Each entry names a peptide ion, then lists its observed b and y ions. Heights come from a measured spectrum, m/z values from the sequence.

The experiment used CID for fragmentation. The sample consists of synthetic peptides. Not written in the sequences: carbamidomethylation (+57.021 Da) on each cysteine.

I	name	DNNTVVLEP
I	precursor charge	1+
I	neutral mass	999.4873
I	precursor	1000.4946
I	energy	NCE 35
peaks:
[457.27, 1%] "y4"
[544.24, 3%] "b5"
[643.30, 6%] "b6"
[756.39, 12%] "b7"
[885.43, 100%] "b8"

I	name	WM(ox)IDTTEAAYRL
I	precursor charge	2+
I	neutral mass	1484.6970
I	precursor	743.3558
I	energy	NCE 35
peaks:
[288.20, 13%] "y2"
[334.12, 26%] "b2"
[447.21, 13%] "b3"
[451.27, 28%] "y3"
[462.74, 2%] "y8(2+)"
[522.30, 28%] "y4"
[562.23, 11%] "b4"
[576.80, 2%] "y10(2+)"
[593.34, 30%] "y5"
[650.32, 5%] "y11(2+)"
[663.28, 8%] "b5"
[677.81, 47%] "b11(2+)"
[722.38, 23%] "y6"
[764.33, 2%] "b6"
[823.43, 28%] "y7"
[893.37, 6%] "b7"
[924.48, 28%] "y8"
[964.41, 6%] "b8"
[1035.45, 9%] "b9"
[1039.51, 55%] "y9"
[1152.59, 100%] "y10"
[1198.51, 7%] "b10"
[1299.62, 4%] "y11"
[1354.61, 1%] "b11"

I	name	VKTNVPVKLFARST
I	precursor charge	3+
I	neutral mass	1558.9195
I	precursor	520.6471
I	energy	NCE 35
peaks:
[228.17, 6%] "b2"
[347.70, 2%] "y6(2+)"
[411.75, 3%] "y7(2+)"
[434.24, 4%] "y4"
[490.32, 4%] "b9(2+)"
[509.81, 5%] "y9(2+)"
[542.33, 2%] "b5"
[559.34, 2%] "y10(2+)"
[581.30, 11%] "y5"
[616.36, 8%] "y11(2+)"
[666.89, 100%] "y12(2+)"
[694.39, 9%] "y6"
[720.94, 3%] "b13(2+)"
[730.93, 6%] "y13(2+)"
[738.45, 3%] "b7"
[822.48, 1%] "y7"
[866.55, 1%] "b8"
[1018.60, 2%] "y9"

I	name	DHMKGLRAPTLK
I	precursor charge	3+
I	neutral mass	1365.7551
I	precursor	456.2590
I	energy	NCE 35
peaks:
[147.11, 11%] "y1"
[253.09, 47%] "b2"
[384.13, 16%] "b3"
[419.72, 5%] "b7(2+)"
[428.27, 26%] "y8(2+)"
[492.32, 47%] "y9(2+)"
[554.29, 21%] "b10(2+)"
[557.84, 95%] "y10(2+)"
[610.83, 100%] "b11(2+)"

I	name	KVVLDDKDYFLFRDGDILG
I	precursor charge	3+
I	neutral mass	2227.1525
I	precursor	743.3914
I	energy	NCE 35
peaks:
[327.24, 2%] "b3"
[399.74, 2%] "b7(2+)"
[417.23, 2%] "y4"
[440.32, 2%] "b4"
[457.25, 3%] "b8(2+)"
[474.26, 2%] "y5"
[503.27, 1%] "y9(2+)"
[538.78, 2%] "b9(2+)"
[555.35, 7%] "b5"
[576.81, 2%] "y10(2+)"
[589.28, 1%] "y6"
[612.32, 6%] "b10(2+)"
[658.34, 4%] "y11(2+)"
[668.86, 18%] "b11(2+)"
[670.38, 6%] "b6"
[715.85, 19%] "y12(2+)"
[779.90, 1%] "y13(2+)"
[798.47, 2%] "b7"
[820.45, 5%] "b13(2+)"
[837.41, 5%] "y14(2+)"
[877.96, 4%] "b14(2+)"
[892.45, 5%] "y8"
[894.93, 2%] "y15(2+)"
[906.47, 3%] "b15(2+)"
[913.50, 2%] "b8"
[951.47, 3%] "y16(2+)"
[963.98, 28%] "b16(2+)"
[1001.00, 11%] "y17(2+)"
[1005.54, 4%] "y9"
[1020.53, 100%] "b17(2+)"
[1050.54, 14%] "y18(2+)"
[1076.56, 2%] "b9"

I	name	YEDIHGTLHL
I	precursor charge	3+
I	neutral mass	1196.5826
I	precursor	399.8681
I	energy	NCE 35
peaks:
[132.10, 3%] "y1"
[269.16, 3%] "y2"
[270.66, 4%] "y5(2+)"
[293.11, 20%] "b2"
[329.65, 17%] "b5(2+)"
[339.19, 19%] "y6(2+)"
[358.16, 3%] "b6(2+)"
[382.24, 29%] "y3"
[408.14, 14%] "b3"
[453.25, 100%] "y8(2+)"
[483.29, 2%] "y4"
[517.77, 76%] "y9(2+)"
[521.22, 1%] "b4"
[533.75, 16%] "b9(2+)"
[540.31, 20%] "y5"
[677.37, 1%] "y6"